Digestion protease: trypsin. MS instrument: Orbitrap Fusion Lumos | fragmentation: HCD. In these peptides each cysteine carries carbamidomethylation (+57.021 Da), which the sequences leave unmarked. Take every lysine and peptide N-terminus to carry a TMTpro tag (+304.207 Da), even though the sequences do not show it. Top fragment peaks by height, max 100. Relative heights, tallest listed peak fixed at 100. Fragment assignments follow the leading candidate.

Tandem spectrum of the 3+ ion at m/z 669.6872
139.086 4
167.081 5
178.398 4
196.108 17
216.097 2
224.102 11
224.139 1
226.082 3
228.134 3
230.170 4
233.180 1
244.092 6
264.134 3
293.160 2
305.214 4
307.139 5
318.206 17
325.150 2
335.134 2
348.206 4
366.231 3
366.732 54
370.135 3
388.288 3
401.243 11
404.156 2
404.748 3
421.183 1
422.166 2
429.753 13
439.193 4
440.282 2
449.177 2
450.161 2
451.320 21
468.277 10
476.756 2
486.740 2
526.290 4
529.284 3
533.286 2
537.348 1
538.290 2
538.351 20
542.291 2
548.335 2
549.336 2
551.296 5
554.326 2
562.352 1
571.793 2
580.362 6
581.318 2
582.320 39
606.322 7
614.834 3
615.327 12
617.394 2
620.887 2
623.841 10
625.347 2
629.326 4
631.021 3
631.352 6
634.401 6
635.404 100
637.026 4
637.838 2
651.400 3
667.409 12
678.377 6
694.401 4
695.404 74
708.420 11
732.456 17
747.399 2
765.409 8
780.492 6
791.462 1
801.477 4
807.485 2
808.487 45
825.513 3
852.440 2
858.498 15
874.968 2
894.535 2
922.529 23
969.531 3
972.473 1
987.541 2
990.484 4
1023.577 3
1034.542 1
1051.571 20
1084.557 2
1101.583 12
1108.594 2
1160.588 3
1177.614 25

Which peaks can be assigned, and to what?
216.097 is NE-CO internal | 226.082 is NE-H2O internal | 228.134 is NL internal | 244.092 is NE internal | 305.214 is intact tag | 318.206 is y3(2+) | 366.732 is y4(2+) | 401.243 is y5-H3PO4(2+) | 429.753 is y6-H3PO4(2+) | 440.282 is a1 | 451.320 is y1 | 468.277 is b1 | 538.351 is y2 | 551.296 is y8-H3PO4(2+) | 554.326 is a2 | 582.320 is b2 | 617.394 is y3-H2O | 635.404 is y3 | 637.026 is p-H3PO4(3+) | 667.409 is a3 | 678.377 is b3-NH3 | 695.404 is b3 | 732.456 is y4 | 780.492 is a4 | 791.462 is b4-NH3 | 801.477 is y5-H3PO4 | 808.487 is b4 | 858.498 is y6-H3PO4 | 894.535 is a5 | 922.529 is b5 | 987.541 is y7-H3PO4 | 1023.577 is a6 | 1034.542 is b6-NH3 | 1051.571 is b6 | 1101.583 is y8-H3PO4 | 1108.594 is b7 | 1177.614 is b8-H3PO4

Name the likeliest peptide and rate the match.
YNLINEGS(+79.97)PPSK (confident, 99%)